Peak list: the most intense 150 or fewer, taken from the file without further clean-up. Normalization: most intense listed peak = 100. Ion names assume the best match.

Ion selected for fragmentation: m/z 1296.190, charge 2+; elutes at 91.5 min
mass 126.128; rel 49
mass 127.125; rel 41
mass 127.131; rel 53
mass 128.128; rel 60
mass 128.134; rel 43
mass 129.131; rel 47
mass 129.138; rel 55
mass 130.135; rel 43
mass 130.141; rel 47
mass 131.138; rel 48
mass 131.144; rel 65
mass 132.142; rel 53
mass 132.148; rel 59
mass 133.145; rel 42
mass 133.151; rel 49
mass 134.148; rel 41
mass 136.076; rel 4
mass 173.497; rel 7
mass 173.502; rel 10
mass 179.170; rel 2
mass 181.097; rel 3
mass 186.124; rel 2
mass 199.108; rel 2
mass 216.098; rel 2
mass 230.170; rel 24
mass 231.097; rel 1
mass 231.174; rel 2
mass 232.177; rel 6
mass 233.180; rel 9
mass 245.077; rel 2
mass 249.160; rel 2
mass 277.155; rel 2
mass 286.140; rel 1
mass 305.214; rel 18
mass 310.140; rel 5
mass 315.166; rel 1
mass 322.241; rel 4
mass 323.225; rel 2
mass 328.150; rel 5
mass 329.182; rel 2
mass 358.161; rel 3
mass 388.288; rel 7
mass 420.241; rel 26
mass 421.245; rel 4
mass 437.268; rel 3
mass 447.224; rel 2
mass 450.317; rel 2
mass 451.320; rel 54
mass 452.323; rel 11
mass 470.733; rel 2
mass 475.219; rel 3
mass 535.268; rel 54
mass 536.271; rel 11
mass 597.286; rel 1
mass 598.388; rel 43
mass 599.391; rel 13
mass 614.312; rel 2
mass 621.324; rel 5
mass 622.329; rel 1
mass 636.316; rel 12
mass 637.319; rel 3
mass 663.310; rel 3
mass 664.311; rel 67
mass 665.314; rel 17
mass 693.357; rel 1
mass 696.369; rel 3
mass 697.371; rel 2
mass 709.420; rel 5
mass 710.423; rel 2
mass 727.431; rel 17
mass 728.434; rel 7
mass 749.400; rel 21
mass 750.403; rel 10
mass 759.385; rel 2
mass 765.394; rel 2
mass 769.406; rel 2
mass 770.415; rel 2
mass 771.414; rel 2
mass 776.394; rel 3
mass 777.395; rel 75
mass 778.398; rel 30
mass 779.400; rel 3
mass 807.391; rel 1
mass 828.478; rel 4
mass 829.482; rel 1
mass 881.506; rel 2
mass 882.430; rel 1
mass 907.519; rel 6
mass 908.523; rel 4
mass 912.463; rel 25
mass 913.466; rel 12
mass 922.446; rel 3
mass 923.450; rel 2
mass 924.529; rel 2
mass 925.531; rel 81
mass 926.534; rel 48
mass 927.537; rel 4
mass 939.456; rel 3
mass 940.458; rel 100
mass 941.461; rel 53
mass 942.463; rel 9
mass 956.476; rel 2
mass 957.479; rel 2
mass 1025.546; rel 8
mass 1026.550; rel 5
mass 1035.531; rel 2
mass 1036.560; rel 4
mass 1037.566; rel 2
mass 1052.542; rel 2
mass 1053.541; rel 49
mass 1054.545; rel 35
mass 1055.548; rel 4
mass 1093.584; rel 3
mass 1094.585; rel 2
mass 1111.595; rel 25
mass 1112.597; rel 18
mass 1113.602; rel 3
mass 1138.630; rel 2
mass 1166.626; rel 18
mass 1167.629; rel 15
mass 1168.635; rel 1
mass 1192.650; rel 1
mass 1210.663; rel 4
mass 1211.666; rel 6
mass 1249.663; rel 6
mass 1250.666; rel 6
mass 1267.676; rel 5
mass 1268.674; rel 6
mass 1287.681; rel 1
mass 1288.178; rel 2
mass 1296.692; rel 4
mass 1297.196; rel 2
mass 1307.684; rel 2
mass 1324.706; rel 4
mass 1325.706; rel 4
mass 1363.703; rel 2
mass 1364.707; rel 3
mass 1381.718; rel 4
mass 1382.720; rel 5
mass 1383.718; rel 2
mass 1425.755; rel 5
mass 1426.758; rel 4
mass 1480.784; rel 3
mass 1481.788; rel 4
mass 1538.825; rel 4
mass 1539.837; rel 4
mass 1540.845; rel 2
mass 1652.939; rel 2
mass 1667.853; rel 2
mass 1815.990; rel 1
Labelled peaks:
451.320: y1
598.388: y2
727.431: y3
828.478: y4
925.531: y5
1111.595: y7
1210.663: y8
1324.706: y9
1425.755: y10
1538.825: y11
420.241: b1
535.268: b2
664.311: b3
777.395: b4
940.458: b5
1053.541: b6
1166.626: b7
1267.676: b8
1381.718: b9
1480.784: b10
709.420: y3-H2O
907.519: y5-H2O
1036.560: y6-H2O
1093.584: y7-H2O
1192.650: y8-H2O
1307.684: y9-NH3
759.385: b4-H2O
922.446: b5-H2O
1035.531: b6-H2O
1249.663: b8-H2O
1363.703: b9-H2O
636.316: a3
749.400: a4
912.463: a5
1025.546: a6
1138.630: a7
1287.681: p-NH3(2+)
181.097: int. PT-H2O
199.108: int. PT
216.098: int. TN
231.097: int. TE
245.077: int. DE
249.160: int. LY-CO
277.155: int. LY
286.140: int. VGE
310.140: int. EPT-H2O
315.166: int. TNV
328.150: int. EPT
329.182: int. LTN
358.161: int. DEL
475.219: int. PTEF
136.076: Y immonium
305.214: tag ion
126.128: reporter ion
127.125: reporter ion
127.131: reporter ion
128.128: reporter ion
128.134: reporter ion
129.131: reporter ion
129.138: reporter ion
130.135: reporter ion
130.141: reporter ion
131.138: reporter ion
131.144: reporter ion
132.142: reporter ion
132.148: reporter ion
133.145: reporter ion
133.151: reporter ion
134.148: reporter ion
421.245: b1 M+1
452.323: y1 M+1
536.271: b2 M+1
599.391: y2 M+1
637.319: a3 M+1
665.314: b3 M+1
710.423: y3-H2O M+1
728.434: y3 M+1
750.403: a4 M+1
778.398: b4 M+1
779.400: b4 M+2
829.482: y4 M+1
908.523: y5-H2O M+1
913.466: a5 M+1
923.450: b5-H2O M+1
926.534: y5 M+1
927.537: y5 M+2
941.461: b5 M+1
942.463: b5 M+2
1026.550: a6 M+1
1037.566: y6-H2O M+1
1054.545: b6 M+1
1055.548: b6 M+2
1094.585: y7-H2O M+1
1112.597: y7 M+1
1113.602: y7 M+2
1167.629: b7 M+1
1168.635: b7 M+2
1211.666: y8 M+1
1250.666: b8-H2O M+1
1268.674: b8 M+1
1288.178: p-NH3(2+) M+1
1325.706: y9 M+1
1364.707: b9-H2O M+1
1382.720: b9 M+1
1383.718: b9 M+2
1426.758: y10 M+1
1481.788: b10 M+1
1539.837: y11 M+1
1540.845: y11 M+2
Candidate: (+304.21)-DDELYILTNVGEPTEFK(+304.21), 99%
PTMs: a TMTpro tag on the N-terminus and a TMTpro tag on K17 | Elemental formula: C105[13C]14H185N21[15N]4O38 | Calculated monoisotopic mass: 2590.3663 Da | Explained intensity: 93% | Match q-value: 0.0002 | Protein: Prolyl endopeptidase-like (Prepl, Q5HZA6) | Taxon: Rattus norvegicus | Measured neutral mass: 2590.365 Da

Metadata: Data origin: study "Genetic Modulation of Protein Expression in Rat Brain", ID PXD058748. The material is from Rattus norvegicus. Experimental condition: material: whole brain. Cleaved with trypsin. Note that the data were acquired on Orbitrap Fusion with HCD fragmentation.